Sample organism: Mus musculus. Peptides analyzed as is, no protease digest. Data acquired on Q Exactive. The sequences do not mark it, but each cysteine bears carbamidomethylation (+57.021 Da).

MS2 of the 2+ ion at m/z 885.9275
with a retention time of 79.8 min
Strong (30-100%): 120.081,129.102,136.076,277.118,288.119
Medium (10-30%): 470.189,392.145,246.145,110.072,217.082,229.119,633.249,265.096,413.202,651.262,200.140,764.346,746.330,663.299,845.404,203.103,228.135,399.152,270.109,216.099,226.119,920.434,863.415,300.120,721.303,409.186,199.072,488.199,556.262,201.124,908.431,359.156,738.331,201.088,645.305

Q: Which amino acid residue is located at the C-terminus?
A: L/I, leucine or isoleucine.

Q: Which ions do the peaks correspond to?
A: 246.145 y2, 738.331 y6, 908.431 y8, 201.088 b2, 288.119 b3, 488.199 b5, 651.262 b6, 764.346 b7, 863.415 b8, 920.434 b9, 228.135 y2-18, 229.119 y2-17, 721.303 y6-17, 270.109 b3-18, 399.152 b4-18, 470.189 b5-18, 633.249 b6-18, 746.330 b7-18, 845.404 b8-18, 199.072 int SE-18, 216.099 int TN, 217.082 int SE, 277.118 int FE, 359.156 int ASEA, 392.145 int FED, 120.081 imm. F, 136.076 imm. Y

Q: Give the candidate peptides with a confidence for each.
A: EASEAYLVGLFEDTNL (prob. 99%)

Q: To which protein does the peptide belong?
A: Histone H3.3 (H3-3a, P84244), residues 95 to 110; the same sequence is also encoded elsewhere (other genes: 5).

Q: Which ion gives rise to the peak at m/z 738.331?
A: m/z: 738.331 | Ion: y6 | Description: the last 6 residues (FEDTNL), charge 1+

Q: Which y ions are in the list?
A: y2, y6 and y8.